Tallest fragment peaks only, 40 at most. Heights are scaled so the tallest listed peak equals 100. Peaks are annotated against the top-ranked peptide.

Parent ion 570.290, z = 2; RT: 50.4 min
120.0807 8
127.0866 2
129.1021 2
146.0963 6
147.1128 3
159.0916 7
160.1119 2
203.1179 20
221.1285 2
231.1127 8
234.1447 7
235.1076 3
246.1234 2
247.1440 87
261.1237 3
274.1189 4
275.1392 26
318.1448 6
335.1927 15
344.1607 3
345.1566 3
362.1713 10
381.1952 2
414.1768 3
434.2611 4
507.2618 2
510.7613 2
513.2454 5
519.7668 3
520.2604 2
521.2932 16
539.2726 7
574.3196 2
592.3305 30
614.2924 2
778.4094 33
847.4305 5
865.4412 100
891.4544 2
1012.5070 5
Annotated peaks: {"y1+": 147.1128, "y2+": 234.1447, "y3+": 335.1927, "y4+": 434.2611, "y5+": 521.2932, "y6+": 592.3305, "y7+": 778.4094, "y8+": 865.4412, "y9+": 1012.5070, "b2+": 275.1392, "b3+": 362.1713, "y1-H2O+": 129.1021, "y6-H2O+": 574.3196, "y7-NH3++": 381.1952, "y8-H2O+": 847.4305, "b3-H2O+": 344.1607, "a2+": 247.1440, "internal FS": 235.1076, "internal SW-CO": 246.1234, "internal SW": 274.1189, "internal SWA": 345.1566, "F immonium": 120.0807, "W immonium": 159.0916}
Top hit: [Delta:H(2)C(2)]-TFSWASVTSK
Confidence: 65%
Lower-ranked matches: none of these (35%)

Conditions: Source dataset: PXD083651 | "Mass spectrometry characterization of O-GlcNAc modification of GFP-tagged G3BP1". Organisms in this study: Homo sapiens and Rattus norvegicus. Recorded for this sample: strain: H9c2; material: cardiomyoblast cells, GFP-Trap eluate gel band; genotype: overexpression of human EGFP-G3BP1 (adenovirus); dose: MOI 50; time: 24 h after transduction; medium: DMEM with 10% fetal bovine serum; extract: GFP-Trap pull-down, in-gel trypsin digest; fraction: gel bands a-b (~79 kDa doublet). Protease for the digest: trypsin. Which instrument and fragmentation? Orbitrap Fusion Lumos and HCD.